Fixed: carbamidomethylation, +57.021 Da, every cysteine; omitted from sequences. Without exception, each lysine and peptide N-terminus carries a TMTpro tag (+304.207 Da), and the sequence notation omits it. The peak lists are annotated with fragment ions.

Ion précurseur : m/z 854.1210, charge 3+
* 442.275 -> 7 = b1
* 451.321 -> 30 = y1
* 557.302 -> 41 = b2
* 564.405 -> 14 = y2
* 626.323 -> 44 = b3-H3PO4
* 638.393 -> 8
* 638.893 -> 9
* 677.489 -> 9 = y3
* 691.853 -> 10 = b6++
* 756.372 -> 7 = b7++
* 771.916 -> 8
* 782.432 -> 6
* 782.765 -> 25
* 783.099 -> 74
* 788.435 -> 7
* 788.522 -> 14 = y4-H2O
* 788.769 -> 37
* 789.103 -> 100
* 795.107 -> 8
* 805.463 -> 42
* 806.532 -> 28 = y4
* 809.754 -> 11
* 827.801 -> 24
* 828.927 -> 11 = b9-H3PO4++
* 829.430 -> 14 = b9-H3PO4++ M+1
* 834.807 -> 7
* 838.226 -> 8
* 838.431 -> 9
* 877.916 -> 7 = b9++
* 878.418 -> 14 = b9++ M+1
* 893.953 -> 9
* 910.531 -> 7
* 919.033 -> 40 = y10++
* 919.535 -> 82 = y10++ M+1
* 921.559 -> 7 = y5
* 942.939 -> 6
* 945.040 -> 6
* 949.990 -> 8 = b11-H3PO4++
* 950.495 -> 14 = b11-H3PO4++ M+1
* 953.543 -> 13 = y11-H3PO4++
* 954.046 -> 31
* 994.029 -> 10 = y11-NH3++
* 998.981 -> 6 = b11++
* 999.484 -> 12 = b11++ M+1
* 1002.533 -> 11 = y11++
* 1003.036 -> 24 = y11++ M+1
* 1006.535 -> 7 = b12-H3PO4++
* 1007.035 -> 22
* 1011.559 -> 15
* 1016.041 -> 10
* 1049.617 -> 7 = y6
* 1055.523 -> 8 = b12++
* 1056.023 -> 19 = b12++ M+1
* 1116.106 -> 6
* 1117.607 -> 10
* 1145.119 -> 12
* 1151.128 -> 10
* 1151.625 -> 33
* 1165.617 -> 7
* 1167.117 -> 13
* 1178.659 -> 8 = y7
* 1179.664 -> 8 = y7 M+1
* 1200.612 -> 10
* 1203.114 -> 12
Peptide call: HDS(ph)PKEEQDELIK (secure)
Chemical formula: C90[13C]21H182N21[15N]6O38P | Calculated monoisotopic mass: 2559.3403 Da | Matched intensity: 47% | Bonds covered: 10 of 12 | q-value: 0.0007 | Order taken from the database: P4-E6

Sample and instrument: Species: Plasmodium falciparum 3D7. Cleavage enzyme: trypsin. Instrument: Orbitrap Eclipse (fragmentation by CID).